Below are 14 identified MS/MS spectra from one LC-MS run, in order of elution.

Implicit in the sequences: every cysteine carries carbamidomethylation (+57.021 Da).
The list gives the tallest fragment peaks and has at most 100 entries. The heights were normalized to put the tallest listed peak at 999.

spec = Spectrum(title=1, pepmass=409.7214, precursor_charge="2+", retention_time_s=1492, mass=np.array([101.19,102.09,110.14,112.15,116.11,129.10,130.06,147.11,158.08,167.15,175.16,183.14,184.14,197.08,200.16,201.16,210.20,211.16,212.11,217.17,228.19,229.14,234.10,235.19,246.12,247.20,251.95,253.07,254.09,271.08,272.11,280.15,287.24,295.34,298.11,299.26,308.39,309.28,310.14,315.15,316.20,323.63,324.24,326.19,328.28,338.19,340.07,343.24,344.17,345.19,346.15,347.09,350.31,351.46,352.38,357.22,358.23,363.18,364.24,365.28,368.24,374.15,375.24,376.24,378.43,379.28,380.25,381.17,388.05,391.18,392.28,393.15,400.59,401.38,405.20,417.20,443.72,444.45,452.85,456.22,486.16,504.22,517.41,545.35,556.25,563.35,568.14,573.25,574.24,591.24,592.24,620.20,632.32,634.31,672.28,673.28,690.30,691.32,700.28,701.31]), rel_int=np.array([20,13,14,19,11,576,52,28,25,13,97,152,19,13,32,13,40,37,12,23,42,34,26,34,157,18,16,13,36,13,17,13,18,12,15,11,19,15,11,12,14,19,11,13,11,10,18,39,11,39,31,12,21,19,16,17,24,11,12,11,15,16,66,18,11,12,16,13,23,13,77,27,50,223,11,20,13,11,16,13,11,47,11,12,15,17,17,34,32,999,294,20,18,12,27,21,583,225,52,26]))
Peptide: KVSEEAR
Conf.: 0.99
Peak annotations: 158.08 is y1-17 | 175.16 is y1 | 200.16 is a2 | 210.20 is b2-18 | 228.19 is b2 | 246.12 is y2 | 358.23 is y3-17 | 375.24 is y3 | 376.24 is y3 isotope | 504.22 is y4 | 591.24 is y5 | 592.24 is y5 isotope | 672.28 is y6-18 | 690.30 is y6 | 691.32 is y6 isotope

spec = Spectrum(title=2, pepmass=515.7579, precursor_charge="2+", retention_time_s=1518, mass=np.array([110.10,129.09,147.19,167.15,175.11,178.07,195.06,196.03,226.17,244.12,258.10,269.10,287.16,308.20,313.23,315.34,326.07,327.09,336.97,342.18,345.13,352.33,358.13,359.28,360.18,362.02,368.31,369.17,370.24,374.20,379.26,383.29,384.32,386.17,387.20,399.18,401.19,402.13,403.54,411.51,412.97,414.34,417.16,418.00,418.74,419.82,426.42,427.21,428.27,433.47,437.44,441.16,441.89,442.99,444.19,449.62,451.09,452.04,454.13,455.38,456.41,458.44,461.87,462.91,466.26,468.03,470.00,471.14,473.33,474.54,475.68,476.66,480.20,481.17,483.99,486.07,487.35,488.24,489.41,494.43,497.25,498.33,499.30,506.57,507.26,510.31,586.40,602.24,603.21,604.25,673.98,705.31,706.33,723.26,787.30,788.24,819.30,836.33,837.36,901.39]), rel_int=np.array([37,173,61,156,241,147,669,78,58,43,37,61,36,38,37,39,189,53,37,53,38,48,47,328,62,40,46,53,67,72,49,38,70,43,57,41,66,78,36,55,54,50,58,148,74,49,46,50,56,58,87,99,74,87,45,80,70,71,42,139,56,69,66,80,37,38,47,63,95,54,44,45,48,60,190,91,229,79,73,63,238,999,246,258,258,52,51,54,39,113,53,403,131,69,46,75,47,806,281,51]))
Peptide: GHMTTEAKR
Conf.: 0.99
Peak annotations: 110.10 is imm H | 167.15 is a2 | 175.11 is y1 | 195.06 is b2 | 326.07 is b3 | 374.20 is y3 | 427.21 is b4 | 487.35 is y8^2 | 506.57 is parent-18^2 | 604.25 is y5 | 705.31 is y6 | 706.33 is y6 isotope | 819.30 is y7-17 | 836.33 is y7 | 837.36 is y7 isotope

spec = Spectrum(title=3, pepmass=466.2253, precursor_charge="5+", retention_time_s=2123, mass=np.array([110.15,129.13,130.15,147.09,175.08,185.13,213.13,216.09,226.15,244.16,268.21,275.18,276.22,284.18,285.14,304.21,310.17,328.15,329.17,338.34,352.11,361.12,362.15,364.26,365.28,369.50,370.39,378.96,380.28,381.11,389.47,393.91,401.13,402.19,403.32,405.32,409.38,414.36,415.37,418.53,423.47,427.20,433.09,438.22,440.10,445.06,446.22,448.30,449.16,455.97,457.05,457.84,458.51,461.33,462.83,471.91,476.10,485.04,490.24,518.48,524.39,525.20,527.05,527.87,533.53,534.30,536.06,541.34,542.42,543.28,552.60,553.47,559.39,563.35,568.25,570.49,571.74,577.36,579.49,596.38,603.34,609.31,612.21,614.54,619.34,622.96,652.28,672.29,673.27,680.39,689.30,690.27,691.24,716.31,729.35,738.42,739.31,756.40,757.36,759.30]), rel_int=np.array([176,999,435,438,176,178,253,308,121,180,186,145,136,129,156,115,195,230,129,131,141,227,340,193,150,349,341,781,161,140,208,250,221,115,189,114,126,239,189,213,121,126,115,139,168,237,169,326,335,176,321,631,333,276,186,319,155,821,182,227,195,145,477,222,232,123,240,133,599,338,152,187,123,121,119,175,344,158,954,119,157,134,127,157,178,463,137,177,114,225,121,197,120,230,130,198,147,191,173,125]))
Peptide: KRPWTSPDDSSQDHAEGASKK
Conf.: 0.99
Peak annotations: 110.15 is imm H | 129.13 is y1-18 | 147.09 is y1 | 275.18 is y2 | 285.14 is b2 | 362.15 is y3 | 378.96 is b6^2 | 471.91 is y9^2 | 485.04 is b8^2 | 490.24 is y5 | 536.06 is y10^2 | 542.42 is b9^2 | 568.25 is b4 | 579.49 is y11^2 | 619.34 is y6 | 622.96 is y12^2 | 680.39 is y13^2 | 690.27 is y7 | 756.40 is b6

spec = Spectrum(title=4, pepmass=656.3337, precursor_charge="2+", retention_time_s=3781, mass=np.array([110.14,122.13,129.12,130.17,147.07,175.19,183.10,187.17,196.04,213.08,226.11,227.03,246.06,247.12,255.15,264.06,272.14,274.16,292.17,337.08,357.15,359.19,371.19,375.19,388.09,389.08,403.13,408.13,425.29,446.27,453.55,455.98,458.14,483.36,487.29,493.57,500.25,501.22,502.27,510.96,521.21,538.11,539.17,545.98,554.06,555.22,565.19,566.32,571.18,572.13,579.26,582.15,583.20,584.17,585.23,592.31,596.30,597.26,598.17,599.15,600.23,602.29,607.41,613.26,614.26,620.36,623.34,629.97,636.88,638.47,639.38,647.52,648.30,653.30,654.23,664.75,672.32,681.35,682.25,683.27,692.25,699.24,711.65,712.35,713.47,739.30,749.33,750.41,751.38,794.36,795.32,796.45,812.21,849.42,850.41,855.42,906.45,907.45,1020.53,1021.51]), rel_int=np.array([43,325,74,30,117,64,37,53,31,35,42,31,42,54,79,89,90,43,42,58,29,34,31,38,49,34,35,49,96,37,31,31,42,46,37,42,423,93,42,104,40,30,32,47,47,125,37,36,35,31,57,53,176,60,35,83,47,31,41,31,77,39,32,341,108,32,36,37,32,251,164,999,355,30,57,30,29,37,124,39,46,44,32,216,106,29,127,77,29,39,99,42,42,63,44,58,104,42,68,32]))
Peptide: QYNGHVLPMPR
Conf.: 0.99
Peak annotations: 175.19 is y1 | 255.15 is y2-17 | 264.06 is a2 | 272.14 is y2 | 274.16 is b2-18 | 292.17 is b2 | 388.09 is b3-18 | 403.13 is y3 | 425.29 is y7^2 | 500.25 is y4 | 501.22 is y4 isotope | 510.96 is y9^2 | 582.15 is b5-18 | 583.20 is b5-17 | 584.17 is b5-17 isotope | 592.31 is y10^2 | 596.30 is y5-17 | 600.23 is b5 | 613.26 is y5 | 614.26 is y5 isotope | 647.52 is parent-18^2 | 681.35 is b6-18 | 682.25 is b6-17 | 683.27 is b6-17 isotope | 699.24 is b6 | 712.35 is y6 | 713.47 is y6 isotope | 794.36 is b7-18 | 795.32 is b7-17 | 796.45 is b7-17 isotope | 849.42 is y7 | 850.41 is y7 isotope | 906.45 is y8 | 907.45 is y8 isotope | 1020.53 is y9 | 1021.51 is y9 isotope

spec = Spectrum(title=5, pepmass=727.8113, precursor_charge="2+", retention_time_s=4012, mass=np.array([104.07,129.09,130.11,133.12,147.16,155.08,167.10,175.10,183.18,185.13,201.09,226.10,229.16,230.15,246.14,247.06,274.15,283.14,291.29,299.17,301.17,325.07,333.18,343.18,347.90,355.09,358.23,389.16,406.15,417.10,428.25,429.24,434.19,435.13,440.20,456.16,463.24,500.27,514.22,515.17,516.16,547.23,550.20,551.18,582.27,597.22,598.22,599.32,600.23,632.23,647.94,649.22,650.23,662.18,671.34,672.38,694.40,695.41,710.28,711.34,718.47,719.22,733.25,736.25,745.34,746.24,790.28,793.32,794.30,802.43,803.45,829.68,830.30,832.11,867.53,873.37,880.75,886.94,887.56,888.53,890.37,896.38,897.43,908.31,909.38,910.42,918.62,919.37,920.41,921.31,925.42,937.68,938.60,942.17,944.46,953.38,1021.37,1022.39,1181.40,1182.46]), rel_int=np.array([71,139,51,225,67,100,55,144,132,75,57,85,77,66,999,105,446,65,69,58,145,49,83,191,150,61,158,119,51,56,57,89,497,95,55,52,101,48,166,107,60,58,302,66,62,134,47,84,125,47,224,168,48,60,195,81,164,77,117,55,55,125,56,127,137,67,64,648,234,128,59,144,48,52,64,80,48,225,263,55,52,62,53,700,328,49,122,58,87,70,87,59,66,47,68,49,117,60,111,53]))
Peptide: CLCLDGSVSCQR
Conf.: 0.99
Peak annotations: 133.12 is a1 | 175.10 is y1 | 246.14 is a2 | 274.15 is b2 | 406.15 is a3 | 434.19 is b3 | 435.13 is b3 isotope | 463.24 is y3 | 547.23 is b4 | 550.20 is y4 | 551.18 is y4 isotope | 632.23 is y5-17 | 647.94 is y11^2 | 649.22 is y5 | 650.23 is y5 isotope | 662.18 is b5 | 736.25 is y6 | 793.32 is y7 | 794.30 is y7 isotope | 890.37 is y8-18 | 908.31 is y8 | 909.38 is y8 isotope | 1021.37 is y9 | 1022.39 is y9 isotope | 1181.40 is y10 | 1182.46 is y10 isotope

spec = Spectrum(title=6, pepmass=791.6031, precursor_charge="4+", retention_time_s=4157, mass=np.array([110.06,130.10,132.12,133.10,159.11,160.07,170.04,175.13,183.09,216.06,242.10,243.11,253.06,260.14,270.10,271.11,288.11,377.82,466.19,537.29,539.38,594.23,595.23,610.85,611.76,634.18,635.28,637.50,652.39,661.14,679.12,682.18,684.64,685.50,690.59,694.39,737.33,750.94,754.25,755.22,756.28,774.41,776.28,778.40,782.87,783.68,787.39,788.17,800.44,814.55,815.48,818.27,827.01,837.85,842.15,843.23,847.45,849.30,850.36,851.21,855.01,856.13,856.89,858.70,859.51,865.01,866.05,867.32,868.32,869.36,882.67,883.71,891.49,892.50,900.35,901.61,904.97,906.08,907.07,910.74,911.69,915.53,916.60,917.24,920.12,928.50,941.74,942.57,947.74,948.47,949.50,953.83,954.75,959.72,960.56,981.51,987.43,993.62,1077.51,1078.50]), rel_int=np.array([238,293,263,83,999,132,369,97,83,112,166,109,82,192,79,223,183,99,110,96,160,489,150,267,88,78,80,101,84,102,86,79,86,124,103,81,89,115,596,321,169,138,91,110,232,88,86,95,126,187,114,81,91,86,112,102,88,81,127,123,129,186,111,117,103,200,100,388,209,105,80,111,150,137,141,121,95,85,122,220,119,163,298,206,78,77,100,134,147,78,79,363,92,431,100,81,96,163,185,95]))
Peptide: WTEGQSNHGTGYESENHTAPILCGAQYR
Conf.: 0.99
Peak annotations: 110.06 is imm H | 159.11 is imm W | 170.04 is y2^2 | 175.13 is y1 | 270.10 is b2-18 | 288.11 is b2 | 466.19 is y3 | 537.29 is y4 | 594.23 is y5 | 595.23 is y5 isotope | 754.25 is y6 | 755.22 is y6 isotope | 867.32 is y7 | 868.32 is y7 isotope | 959.72 is y26^3 | 1077.51 is y9 | 1078.50 is y9 isotope

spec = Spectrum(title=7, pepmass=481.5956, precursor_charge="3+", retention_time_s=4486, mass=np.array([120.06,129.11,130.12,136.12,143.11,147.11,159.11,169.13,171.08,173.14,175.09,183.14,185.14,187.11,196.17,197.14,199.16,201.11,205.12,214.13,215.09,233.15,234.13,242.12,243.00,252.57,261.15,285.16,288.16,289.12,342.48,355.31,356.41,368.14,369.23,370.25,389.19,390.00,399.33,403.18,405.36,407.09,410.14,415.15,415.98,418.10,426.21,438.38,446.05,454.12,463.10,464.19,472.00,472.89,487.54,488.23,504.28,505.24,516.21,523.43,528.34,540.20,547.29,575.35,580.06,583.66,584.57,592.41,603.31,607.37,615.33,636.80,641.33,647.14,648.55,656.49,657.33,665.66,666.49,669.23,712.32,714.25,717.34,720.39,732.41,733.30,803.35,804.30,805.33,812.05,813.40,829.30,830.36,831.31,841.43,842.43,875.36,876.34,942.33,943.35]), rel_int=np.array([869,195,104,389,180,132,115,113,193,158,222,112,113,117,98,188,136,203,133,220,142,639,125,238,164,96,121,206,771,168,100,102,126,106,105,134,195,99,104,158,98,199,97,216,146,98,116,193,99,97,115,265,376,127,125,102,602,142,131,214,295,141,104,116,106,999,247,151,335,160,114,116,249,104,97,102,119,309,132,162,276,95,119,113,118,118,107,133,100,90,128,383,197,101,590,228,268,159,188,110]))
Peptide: LGNLAVAADEKWR
Conf.: 0.90
Peak annotations: 143.11 is a2 or b3^2 | 159.11 is imm W | 171.08 is b2 | 175.09 is y1 | 285.16 is b3 | 438.38 is y7^2 | 523.43 is y9^2 | 580.06 is y10^2 | 636.80 is y11^2 | 665.66 is y12^2 | 804.30 is y6 | 875.36 is y7 | 876.34 is y7 isotope

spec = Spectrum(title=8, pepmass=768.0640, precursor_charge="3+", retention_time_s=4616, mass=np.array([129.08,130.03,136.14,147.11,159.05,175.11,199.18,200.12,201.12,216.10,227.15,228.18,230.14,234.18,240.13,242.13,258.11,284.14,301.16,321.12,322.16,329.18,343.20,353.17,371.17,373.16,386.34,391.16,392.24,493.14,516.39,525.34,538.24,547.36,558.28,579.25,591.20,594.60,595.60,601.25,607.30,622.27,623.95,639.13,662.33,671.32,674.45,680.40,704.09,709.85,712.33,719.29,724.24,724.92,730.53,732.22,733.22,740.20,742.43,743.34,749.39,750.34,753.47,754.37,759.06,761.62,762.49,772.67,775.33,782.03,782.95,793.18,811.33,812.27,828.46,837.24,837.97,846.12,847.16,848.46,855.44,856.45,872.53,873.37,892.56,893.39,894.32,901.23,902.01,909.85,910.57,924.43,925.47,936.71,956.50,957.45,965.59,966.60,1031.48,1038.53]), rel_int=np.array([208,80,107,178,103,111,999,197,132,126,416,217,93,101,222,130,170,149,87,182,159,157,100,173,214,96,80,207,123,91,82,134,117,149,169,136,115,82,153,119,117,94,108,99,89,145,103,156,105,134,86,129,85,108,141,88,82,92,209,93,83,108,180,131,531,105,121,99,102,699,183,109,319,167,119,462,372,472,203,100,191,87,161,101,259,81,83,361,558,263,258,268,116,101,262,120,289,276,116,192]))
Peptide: ILGSLQQGSATGHQLGFNTASSK
Conf.: 0.99
Peak annotations: 147.11 is y1 | 199.18 is a2 | 227.15 is b2 | 234.18 is y2 | 284.14 is b3 | 321.12 is y3 | 371.17 is b4 | 493.14 is y5 | 595.60 is y11^2 | 607.30 is y6 | 623.95 is y12^2 | 674.45 is y13^2 | 709.85 is y14^2 | 753.47 is y15^2 | 782.03 is y16^2 | 811.33 is y8 | 812.27 is y8 isotope | 846.12 is y17^2 | 848.46 is b17^2 | 909.85 is y18^2 | 924.43 is y9 | 925.47 is y9 isotope | 1038.53 is y21^2 or b11-18

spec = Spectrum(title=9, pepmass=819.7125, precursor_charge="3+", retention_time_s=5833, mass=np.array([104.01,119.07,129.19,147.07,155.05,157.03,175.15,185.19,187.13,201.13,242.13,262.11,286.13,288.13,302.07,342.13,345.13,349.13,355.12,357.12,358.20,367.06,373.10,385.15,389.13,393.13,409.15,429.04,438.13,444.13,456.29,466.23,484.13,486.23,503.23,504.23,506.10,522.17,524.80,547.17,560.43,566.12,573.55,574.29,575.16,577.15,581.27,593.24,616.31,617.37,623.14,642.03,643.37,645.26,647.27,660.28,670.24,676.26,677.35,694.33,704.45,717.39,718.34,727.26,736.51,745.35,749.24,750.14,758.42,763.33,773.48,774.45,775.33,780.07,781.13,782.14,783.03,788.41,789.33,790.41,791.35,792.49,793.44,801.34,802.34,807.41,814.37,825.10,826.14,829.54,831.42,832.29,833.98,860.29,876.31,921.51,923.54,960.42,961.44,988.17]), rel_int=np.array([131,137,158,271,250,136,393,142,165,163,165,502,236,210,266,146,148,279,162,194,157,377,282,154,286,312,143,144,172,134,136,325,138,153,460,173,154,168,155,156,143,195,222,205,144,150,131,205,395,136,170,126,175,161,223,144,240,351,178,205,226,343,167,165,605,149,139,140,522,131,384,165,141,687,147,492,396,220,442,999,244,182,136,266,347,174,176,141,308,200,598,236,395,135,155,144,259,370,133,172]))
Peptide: TCM[Oxidation]IATISPGMASCENTLNTLR
Conf.: 0.98
Peak annotations: 104.01 is imm M | 157.03 is y1-18 | 175.15 is y1 | 262.11 is b2 | 288.13 is y2 | 389.13 is y3 | 409.15 is b3 | 486.23 is y4-17 | 503.23 is y4 | 504.23 is y4 isotope | 522.17 is b4 | 593.24 is b5 | 616.31 is y5 | 617.37 is y5 isotope | 676.26 is b6-18 | 677.35 is b6-18 isotope | 694.33 is b6 | 717.39 is y6 | 718.34 is y6 isotope | 749.24 is b14^2 | 782.14 is y14^2 | 789.33 is b7-18 | 807.41 is b7 | 826.14 is y15^2 | 831.42 is y7 | 832.29 is y7 isotope | 876.31 is b8-18 | 921.51 is b17^2 | 960.42 is y8 | 961.44 is y8 isotope

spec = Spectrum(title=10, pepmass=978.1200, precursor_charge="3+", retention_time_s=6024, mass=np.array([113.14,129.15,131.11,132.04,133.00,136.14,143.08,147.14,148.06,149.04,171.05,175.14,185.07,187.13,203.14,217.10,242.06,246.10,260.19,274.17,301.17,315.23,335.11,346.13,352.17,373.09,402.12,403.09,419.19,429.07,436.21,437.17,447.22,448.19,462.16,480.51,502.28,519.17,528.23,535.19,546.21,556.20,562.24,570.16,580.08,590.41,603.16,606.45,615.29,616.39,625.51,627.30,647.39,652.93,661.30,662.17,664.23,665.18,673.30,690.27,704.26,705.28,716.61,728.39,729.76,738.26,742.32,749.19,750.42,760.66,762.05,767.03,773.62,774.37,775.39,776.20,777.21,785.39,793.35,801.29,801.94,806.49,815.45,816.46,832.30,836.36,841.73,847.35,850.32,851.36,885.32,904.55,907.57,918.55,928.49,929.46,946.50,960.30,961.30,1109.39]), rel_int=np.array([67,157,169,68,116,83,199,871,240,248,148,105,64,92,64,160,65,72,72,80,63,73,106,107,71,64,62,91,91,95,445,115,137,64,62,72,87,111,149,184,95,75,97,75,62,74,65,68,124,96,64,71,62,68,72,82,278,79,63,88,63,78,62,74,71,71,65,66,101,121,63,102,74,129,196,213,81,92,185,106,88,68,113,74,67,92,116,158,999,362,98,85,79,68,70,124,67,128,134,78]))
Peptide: SEETVSGLKGYVAAGTCLMQGEEVTCR
Conf.: 0.99
Peak annotations: 136.14 is imm Y | 175.14 is y1 | 217.10 is b2 | 335.11 is y2 | 346.13 is b3 | 419.19 is y3-17 or a4 | 429.07 is b4-18 | 436.21 is y3 | 437.17 is y3 isotope | 447.22 is b4 | 528.23 is b5-18 | 535.19 is y4 | 546.21 is b5 | 615.29 is b6-18 | 661.30 is b13^2 | 664.23 is y5 | 665.18 is y5 isotope | 690.27 is b7 | 775.39 is a8 or y6-18 | 785.39 is b8-18 | 793.35 is y6 | 806.49 is y14^2 | 841.73 is y15^2 | 850.32 is y7 | 851.36 is y7 isotope | 1109.39 is y9

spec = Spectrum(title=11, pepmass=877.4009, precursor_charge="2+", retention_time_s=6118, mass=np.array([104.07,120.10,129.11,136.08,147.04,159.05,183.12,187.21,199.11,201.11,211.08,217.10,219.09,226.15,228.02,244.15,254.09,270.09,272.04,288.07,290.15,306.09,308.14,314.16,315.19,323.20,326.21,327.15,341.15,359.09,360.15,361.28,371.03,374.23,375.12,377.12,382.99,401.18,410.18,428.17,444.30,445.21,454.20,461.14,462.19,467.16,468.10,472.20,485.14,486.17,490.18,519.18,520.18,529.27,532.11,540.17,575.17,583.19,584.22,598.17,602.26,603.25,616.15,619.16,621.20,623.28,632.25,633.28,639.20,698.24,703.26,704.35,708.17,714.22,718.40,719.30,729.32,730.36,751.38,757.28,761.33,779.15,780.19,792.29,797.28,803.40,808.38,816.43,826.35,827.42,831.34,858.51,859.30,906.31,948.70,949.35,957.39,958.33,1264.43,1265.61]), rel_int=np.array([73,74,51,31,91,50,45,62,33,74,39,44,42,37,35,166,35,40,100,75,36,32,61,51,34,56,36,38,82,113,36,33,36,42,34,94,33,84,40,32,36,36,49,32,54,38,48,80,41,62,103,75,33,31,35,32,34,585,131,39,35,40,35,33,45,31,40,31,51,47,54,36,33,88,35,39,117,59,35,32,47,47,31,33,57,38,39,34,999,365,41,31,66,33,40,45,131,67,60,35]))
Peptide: ASMSLSGYMPPLCDPK
Conf.: 0.99
Peak annotations: 104.07 is imm M | 136.08 is imm Y | 147.04 is y1 | 159.05 is b2 | 226.15 is y2-18 | 244.15 is y2 | 272.04 is b3-18 | 290.15 is b3 | 341.15 is y3-18 | 359.09 is b4-18 or y3 | 377.12 is b4 | 462.19 is a5 | 472.20 is b5-18 | 490.18 is b5 | 519.18 is y4 | 520.18 is y4 isotope | 616.15 is b7-18 | 632.25 is y5 | 729.32 is y6 | 730.36 is y6 isotope | 797.28 is b8 | 808.38 is y7-18 | 826.35 is y7 | 827.42 is y7 isotope | 957.39 is y8 | 958.33 is y8 isotope | 1264.43 is y11 | 1265.61 is y11 isotope

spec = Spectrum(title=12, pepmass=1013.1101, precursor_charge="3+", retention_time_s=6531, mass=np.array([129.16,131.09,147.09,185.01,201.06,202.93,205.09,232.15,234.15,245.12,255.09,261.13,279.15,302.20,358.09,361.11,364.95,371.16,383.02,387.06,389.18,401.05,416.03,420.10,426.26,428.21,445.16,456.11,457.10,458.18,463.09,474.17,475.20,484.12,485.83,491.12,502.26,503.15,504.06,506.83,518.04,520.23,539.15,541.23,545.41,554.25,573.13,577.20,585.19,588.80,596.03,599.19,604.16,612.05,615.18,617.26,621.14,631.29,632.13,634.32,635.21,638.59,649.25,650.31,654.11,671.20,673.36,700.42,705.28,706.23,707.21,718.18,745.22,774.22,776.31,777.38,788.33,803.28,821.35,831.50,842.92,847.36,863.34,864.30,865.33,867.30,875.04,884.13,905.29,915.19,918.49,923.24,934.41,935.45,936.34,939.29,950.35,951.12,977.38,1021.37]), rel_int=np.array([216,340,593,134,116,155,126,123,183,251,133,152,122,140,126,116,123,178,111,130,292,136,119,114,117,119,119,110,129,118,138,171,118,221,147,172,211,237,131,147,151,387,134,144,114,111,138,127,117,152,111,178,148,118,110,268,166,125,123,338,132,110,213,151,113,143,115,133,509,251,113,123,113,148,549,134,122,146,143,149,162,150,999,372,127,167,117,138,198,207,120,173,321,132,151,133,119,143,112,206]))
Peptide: GSDELFSTCVSNGPFIMSSSASAANGNDSK
Conf.: 0.90
Peak annotations: 147.09 is y1 | 234.15 is y2 | 445.16 is y4-18 | 503.15 is y5-17 | 520.23 is y5 | 617.26 is y6-17 | 631.29 is b6-18 | 634.32 is y6 | 635.21 is y6 isotope | 649.25 is b6 | 705.28 is y7 | 706.23 is y7 isotope | 776.31 is y8 | 777.38 is y8 isotope | 863.34 is y9 | 864.30 is y9 isotope | 934.41 is y10 | 935.45 is y10 isotope | 1021.37 is y11

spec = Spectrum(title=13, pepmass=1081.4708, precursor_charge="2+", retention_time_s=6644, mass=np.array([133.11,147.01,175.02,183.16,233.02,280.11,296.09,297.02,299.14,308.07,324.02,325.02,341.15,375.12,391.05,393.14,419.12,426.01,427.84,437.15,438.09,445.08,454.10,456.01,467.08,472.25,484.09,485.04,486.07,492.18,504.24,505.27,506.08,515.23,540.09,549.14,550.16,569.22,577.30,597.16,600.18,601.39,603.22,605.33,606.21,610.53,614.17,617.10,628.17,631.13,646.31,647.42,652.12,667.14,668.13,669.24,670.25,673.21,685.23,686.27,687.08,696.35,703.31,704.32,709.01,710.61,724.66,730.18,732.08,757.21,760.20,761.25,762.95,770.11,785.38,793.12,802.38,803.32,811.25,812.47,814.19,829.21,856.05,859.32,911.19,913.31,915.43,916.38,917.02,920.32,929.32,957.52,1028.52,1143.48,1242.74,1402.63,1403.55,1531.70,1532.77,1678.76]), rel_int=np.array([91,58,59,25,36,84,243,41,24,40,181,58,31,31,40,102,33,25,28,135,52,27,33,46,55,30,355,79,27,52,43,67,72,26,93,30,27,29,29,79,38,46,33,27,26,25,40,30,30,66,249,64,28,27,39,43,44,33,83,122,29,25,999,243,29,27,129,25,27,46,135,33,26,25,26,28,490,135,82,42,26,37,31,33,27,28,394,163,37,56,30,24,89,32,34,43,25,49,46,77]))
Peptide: CYCFECVDILVGPGTSER
Conf.: 0.99
Peak annotations: 133.11 is a1 | 175.02 is y1 | 296.09 is a2 | 324.02 is b2 | 391.05 is y3 | 456.01 is a3 | 484.09 is b3 | 485.04 is b3 isotope | 492.18 is y4 | 549.14 is y5 | 603.22 is a4 | 628.17 is y6-18 | 631.13 is b4 | 646.31 is y6 | 647.42 is y6 isotope | 685.23 is y7-18 | 686.27 is y7-17 | 687.08 is y7-17 isotope | 703.31 is y7 | 704.32 is y7 isotope | 760.20 is b5 | 761.25 is b5 isotope | 785.38 is y8-17 | 802.38 is y8 | 803.32 is y8 isotope | 915.43 is y9 | 916.38 is y9 isotope | 920.32 is b6 | 1028.52 is y10 | 1143.48 is y11 | 1242.74 is y12 | 1402.63 is y13 | 1403.55 is y13 isotope | 1531.70 is y14 | 1532.77 is y14 isotope | 1678.76 is y15

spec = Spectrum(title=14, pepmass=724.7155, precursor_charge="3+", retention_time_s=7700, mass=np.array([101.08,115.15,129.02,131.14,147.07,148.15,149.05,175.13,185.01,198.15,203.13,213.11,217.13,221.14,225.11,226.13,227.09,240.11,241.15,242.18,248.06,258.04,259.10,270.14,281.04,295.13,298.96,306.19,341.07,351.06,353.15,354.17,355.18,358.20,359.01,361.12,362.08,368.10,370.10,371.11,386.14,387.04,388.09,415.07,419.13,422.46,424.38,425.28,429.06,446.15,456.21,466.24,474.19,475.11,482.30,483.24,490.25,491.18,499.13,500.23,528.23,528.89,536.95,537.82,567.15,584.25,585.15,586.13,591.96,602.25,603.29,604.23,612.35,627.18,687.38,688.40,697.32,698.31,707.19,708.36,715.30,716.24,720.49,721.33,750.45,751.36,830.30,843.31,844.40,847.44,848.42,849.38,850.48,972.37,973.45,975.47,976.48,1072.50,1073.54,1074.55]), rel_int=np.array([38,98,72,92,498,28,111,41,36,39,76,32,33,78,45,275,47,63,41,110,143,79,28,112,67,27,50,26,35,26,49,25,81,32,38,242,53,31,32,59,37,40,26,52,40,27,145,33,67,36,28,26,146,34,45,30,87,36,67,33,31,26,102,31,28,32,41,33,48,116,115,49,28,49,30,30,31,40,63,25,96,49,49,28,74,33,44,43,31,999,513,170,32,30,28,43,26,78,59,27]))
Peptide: SCLLQLQEQPQPFLALMR
Conf.: 0.99
Peak annotations: 175.13 is y1 | 248.06 is b2 | 306.19 is y2 | 361.12 is b3 | 362.08 is b3 isotope | 419.13 is y3 | 424.38 is y7^2 | 456.21 is b4-18 | 474.19 is b4 | 475.11 is b4 isotope | 490.25 is y4 | 491.18 is y4 isotope | 536.95 is y9^2 | 584.25 is b5-18 | 602.25 is b5 | 603.29 is y5 | 604.23 is y5 isotope | 697.32 is b6-18 | 698.31 is b6-17 | 715.30 is b6 | 716.24 is b6 isotope | 750.45 is y6 | 751.36 is y6 isotope | 843.31 is b7 | 847.44 is y7 | 848.42 is y7 isotope | 972.37 is b8 | 975.47 is y8 | 976.48 is y8 isotope

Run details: Species: Mus musculus. Recorded for this sample: material: foetal testis; time: embryonic day 16.5; genotype: Spocd1 HA-tagged (Spocd1HA/+); treatment: benzonase; extract: anti-HA immunoprecipitation. The proteins were cleaved with trypsin. For these measurements the instrument was Orbitrap Fusion Lumos and fragmentation was done by HCD. Fragment tolerance: 0.5 m/z.